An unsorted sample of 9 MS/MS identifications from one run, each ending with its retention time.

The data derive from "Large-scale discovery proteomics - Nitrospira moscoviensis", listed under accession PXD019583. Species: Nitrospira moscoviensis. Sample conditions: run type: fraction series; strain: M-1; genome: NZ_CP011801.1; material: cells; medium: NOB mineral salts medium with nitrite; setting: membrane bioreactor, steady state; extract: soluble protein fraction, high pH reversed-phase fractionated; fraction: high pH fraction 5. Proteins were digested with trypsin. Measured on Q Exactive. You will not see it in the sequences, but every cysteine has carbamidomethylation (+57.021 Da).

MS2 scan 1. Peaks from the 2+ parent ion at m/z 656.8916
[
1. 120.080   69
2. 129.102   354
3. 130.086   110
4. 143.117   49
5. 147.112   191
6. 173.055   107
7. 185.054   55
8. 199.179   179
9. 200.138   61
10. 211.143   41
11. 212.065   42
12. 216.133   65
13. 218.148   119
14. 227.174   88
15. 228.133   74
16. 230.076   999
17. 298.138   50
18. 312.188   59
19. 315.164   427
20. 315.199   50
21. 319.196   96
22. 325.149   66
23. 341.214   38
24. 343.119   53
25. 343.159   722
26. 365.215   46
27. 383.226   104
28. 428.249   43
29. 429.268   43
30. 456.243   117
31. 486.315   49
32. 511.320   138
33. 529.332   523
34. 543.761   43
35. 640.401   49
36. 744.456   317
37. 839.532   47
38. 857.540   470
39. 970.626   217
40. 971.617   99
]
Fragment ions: y1-H2O (129.102), y1-NH3 (130.086), y1 (147.112), b2 (173.055), int. LI-CO (199.179), y2-H2O (200.138), int. PL (211.143), b3-H2O (212.065), int. SK (216.133), y2 (218.148), int. LI (227.174), int. GGL (228.133), b3 (230.076), int. PLT (312.188), a4 (315.164), y3 (319.196), b4-H2O (325.149), int. GGLI (341.214), b4 (343.159), int. PLTA (383.226), a5 (428.249), b5 (456.243), y5-H2O (511.320), y5 (529.332), y6-NH3 (640.401), y7 (744.456), y8-H2O (839.532), y8 (857.540), y9 (970.626)
Leading candidate: DGGLILSKPLTAK
Chance of being right: 99%
tR = 44.0 min

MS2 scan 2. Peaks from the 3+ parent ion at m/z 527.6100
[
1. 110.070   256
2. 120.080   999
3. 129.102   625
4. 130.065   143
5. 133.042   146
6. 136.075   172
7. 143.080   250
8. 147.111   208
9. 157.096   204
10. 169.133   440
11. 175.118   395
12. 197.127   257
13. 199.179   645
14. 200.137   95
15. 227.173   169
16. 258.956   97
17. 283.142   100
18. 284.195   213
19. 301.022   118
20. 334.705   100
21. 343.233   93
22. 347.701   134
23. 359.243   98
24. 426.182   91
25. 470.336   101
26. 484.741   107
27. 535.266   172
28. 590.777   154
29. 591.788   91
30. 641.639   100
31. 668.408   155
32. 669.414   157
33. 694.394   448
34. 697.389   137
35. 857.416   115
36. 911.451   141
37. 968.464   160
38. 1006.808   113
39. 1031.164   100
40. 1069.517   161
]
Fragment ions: imm. H (110.070), imm. C(cam) (133.042), y1 (175.118), a2 (199.179), b2 (227.173), b3 (284.195), y6++ (347.701), y3 (359.243), y9++ (484.741), y10++ (535.266), y11-H2O++ (590.777), y6 (694.394), y8 (911.451), y9 (968.464), y10 (1069.517)
Leading candidate: ILGVETGGCPHTAIR
Chance of being right: 99%
tR = 41.1 min

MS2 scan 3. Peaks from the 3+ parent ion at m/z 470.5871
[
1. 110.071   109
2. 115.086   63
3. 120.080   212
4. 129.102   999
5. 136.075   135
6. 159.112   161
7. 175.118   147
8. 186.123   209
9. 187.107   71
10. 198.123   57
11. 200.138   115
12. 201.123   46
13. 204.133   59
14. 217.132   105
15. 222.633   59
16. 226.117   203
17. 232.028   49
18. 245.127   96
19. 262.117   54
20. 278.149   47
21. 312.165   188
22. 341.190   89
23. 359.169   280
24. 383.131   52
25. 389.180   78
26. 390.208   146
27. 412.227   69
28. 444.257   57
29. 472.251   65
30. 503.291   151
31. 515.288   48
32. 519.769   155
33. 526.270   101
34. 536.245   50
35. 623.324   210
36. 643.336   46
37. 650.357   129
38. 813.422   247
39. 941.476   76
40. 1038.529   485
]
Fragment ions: imm. F (120.080), imm. Y (136.075), a2 (159.112), y1 (175.118), int. GK (186.123), b2 (187.107), int. IS (201.123), b3-H2O (226.117), int. PQY (389.180), y3 (390.208), y4 (503.291), y8++ (519.769), int. PQYF (536.245), y5 (650.357), y6 (813.422), y7 (941.476), y8 (1038.529)
Leading candidate: VSGKPQYFISQR
Chance of being right: 99%
tR = 30.9 min

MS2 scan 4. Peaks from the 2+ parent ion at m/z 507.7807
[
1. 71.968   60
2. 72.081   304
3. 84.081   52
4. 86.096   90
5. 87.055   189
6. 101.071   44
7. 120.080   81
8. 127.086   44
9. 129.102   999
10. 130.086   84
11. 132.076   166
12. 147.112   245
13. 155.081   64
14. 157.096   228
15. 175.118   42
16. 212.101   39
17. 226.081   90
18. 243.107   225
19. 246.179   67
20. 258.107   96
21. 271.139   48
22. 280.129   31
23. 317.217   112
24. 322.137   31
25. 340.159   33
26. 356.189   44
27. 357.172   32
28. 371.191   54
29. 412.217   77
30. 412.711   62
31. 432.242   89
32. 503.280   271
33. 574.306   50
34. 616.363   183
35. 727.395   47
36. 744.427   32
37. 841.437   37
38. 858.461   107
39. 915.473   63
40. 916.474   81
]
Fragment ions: imm. V (72.081), imm. K-NH3 (84.081), imm. L/I (86.096), imm. N (87.055), imm. Q (101.071), a2 (129.102), y1-NH3 (130.086), y1 (147.112), b2 (157.096), int. NQ (243.107), y2 (246.179), int. ADA (258.107), b3 (271.139), y3 (317.217), int. NQL (356.189), int. ADAV (357.172), int. LADA (371.191), y4 (432.242), y5 (503.280), y6 (616.363), y7-NH3 (727.395), y7 (744.427), y8-NH3 (841.437), y8 (858.461)
Leading candidate: GVNQLADAVK
Chance of being right: 99%
tR = 34.9 min

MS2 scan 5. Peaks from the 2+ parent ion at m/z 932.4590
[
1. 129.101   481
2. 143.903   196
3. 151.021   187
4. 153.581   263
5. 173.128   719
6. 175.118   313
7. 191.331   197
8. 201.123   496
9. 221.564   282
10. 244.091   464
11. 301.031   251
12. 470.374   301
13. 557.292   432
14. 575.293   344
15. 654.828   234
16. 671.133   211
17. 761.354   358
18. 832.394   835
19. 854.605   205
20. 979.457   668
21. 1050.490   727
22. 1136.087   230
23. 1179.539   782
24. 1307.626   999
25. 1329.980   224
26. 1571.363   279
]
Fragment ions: a2 (173.128), y1 (175.118), b2 (201.123), int. EN (244.091), b5 (557.292), y5 (575.293), y7 (761.354), y8 (832.394), y9 (979.457), y10 (1050.490), y11 (1179.539), y12 (1307.626)
Leading candidate: SLENLKEAFAGESQANR
Chance of being right: 99%
tR = 55.3 min

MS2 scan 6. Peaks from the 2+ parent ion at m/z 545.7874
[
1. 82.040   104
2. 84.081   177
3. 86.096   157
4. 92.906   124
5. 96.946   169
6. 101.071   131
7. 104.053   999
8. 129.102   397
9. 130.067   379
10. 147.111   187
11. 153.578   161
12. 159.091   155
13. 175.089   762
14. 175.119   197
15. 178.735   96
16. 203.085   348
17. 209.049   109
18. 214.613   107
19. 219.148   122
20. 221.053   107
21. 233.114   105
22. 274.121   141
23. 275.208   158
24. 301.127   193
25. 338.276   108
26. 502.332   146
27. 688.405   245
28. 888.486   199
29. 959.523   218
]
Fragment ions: imm. K-NH3 (84.081), imm. L/I (86.096), imm. M (104.053), y1-H2O (129.102), y1 (147.111), imm. W (159.091), a2 (175.089), b2 (203.085), b3 (274.121), y2 (275.208), int. WN (301.127), y4 (502.332), y5 (688.405), y7 (888.486), y8 (959.523)
Leading candidate: MAAEWNLKK
Chance of being right: 99%
tR = 28.0 min

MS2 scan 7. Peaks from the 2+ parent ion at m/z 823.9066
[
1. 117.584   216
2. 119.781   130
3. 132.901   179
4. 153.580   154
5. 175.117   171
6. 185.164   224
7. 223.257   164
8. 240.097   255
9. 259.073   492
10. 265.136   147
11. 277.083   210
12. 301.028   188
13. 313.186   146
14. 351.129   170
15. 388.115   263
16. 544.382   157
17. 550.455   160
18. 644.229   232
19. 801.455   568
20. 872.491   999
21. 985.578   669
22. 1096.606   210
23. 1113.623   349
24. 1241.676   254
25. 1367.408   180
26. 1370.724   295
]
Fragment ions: y1 (175.117), b2-H2O (259.073), b2 (277.083), int. QIA (313.186), b3-H2O (388.115), b5-H2O (644.229), y7 (801.455), y8 (872.491), y9 (985.578), y10-NH3 (1096.606), y10 (1113.623), y11 (1241.676), y12 (1370.724)
Leading candidate: EM(ox)EQQIASLQALNR
Chance of being right: 99%
tR = 53.6 min

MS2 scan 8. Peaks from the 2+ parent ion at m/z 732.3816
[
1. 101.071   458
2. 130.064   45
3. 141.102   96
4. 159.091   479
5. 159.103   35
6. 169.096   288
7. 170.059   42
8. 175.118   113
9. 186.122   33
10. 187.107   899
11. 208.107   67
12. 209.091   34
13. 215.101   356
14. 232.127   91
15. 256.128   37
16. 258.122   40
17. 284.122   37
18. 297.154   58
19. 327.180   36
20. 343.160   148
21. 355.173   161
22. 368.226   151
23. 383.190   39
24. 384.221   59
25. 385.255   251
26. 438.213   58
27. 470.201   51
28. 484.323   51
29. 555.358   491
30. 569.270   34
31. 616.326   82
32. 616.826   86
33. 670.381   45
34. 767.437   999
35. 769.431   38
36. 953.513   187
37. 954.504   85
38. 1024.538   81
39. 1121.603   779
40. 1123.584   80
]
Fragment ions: imm. Q (101.071), int. PA-CO (141.102), imm. W (159.091), int. PA (169.096), y1 (175.118), a2 (187.107), b2 (215.101), int. AW (258.122), int. PDA (284.122), int. QPA (297.154), y6-NH3++ (327.180), b3 (343.160), int. PAW (355.173), y3-NH3 (368.226), int. PDAV (383.190), y7++ (384.221), y3 (385.255), int. AWPD (470.201), y4 (484.323), y5 (555.358), y11-H2O++ (616.326), y11-NH3++ (616.826), y6 (670.381), y7 (767.437), y8 (953.513), y10 (1121.603)
Leading candidate: DVQPAWPDAVPLR
Chance of being right: 99%
tR = 74.2 min

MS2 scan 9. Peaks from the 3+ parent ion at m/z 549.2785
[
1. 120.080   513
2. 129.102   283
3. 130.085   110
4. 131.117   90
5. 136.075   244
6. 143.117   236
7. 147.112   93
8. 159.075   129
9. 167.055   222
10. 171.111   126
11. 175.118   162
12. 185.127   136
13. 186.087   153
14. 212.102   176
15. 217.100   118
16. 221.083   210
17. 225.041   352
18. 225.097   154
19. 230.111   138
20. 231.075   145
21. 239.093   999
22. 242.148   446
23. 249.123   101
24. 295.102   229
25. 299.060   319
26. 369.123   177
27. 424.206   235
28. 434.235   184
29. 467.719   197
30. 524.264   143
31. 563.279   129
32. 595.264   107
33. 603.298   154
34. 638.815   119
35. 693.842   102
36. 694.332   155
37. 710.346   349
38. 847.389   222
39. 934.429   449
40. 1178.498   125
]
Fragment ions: imm. F (120.080), int. GL-CO (143.117), int. AS (159.075), int. GL (171.111), y1 (175.118), int. AI (185.127), int. ASA-H2O (212.102), int. SH (225.097), int. ASA (230.111), b3 (242.148), y7++ (424.206), y4 (434.235), y8++ (467.719), y9++ (524.264), y5 (563.279), y11++ (603.298), y12++ (638.815), y13-H2O++ (693.842), y13-NH3++ (694.332), y6 (710.346), y7 (847.389), y8 (934.429)
Leading candidate: AGLQASAISHFETGTR
Chance of being right: 99%
tR = 48.4 min